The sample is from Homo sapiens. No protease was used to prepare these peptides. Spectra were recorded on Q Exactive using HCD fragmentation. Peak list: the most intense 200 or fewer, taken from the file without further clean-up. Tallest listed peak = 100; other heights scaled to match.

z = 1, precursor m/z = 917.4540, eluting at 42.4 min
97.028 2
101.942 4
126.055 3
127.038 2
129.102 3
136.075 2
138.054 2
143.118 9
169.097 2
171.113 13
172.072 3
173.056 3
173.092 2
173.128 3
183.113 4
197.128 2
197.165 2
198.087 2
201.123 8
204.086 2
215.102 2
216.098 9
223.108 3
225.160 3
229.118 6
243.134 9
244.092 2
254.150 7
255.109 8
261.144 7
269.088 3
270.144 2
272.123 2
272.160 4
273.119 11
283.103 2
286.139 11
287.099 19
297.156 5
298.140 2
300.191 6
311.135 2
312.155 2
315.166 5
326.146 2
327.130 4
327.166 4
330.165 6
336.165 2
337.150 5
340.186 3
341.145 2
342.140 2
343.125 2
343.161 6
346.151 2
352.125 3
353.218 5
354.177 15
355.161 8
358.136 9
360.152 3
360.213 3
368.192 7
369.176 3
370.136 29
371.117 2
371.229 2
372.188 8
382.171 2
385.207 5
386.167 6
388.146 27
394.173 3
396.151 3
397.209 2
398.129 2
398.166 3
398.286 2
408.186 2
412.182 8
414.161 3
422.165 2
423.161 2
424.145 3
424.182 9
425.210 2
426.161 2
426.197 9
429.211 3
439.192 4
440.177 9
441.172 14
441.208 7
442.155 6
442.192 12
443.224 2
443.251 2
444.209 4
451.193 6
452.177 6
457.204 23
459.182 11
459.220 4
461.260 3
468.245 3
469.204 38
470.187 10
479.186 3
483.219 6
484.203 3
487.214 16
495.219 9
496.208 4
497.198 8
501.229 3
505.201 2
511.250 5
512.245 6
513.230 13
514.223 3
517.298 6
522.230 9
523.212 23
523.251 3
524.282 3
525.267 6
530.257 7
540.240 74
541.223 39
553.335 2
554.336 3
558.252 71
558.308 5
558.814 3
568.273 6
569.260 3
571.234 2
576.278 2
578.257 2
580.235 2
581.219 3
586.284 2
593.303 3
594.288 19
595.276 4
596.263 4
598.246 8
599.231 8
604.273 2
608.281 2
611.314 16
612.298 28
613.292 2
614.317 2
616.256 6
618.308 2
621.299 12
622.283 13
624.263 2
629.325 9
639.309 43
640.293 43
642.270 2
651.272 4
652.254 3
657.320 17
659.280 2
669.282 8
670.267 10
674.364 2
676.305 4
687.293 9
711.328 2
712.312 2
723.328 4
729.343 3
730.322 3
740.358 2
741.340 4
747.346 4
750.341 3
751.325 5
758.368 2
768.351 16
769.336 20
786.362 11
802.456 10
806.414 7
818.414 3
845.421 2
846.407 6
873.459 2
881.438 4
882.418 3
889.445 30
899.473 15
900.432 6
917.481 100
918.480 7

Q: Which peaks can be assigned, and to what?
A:
143.118,a2
171.113,b2
243.134,y2-H2O
255.109,int. GNT-H2O
261.144,y2
272.123,int. VDG
273.119,int. GNT
286.139,b3
287.099,int. DGN
312.155,int. TVE-H2O
315.166,a4
330.165,int. TVE
343.161,b4
360.213,y3
372.188,int. GNTV
386.167,int. VDGN
388.146,int. DGNT
429.211,a5
439.192,b5-H2O
440.177,b5-NH3
443.251,y4-H2O
444.209,int. NTVE
457.204,b5
461.260,y4
530.257,a6
540.240,b6-H2O
541.223,b6-NH3
558.252,b6
614.317,y6-H2O
629.325,a7
639.309,b7-H2O
640.293,b7-NH3
657.320,b7
729.343,y7-H2O
730.322,y7-NH3
747.346,y7
758.368,a8
768.351,b8-H2O
769.336,b8-NH3
786.362,b8
900.432,parent-NH3

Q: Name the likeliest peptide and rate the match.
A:
1. AVDGNTVEL, 99%

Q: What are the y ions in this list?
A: y2, y3, y4 and y7.

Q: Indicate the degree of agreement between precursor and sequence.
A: The calculated m/z comes out at 917.4575, for an error of -3.8 ppm.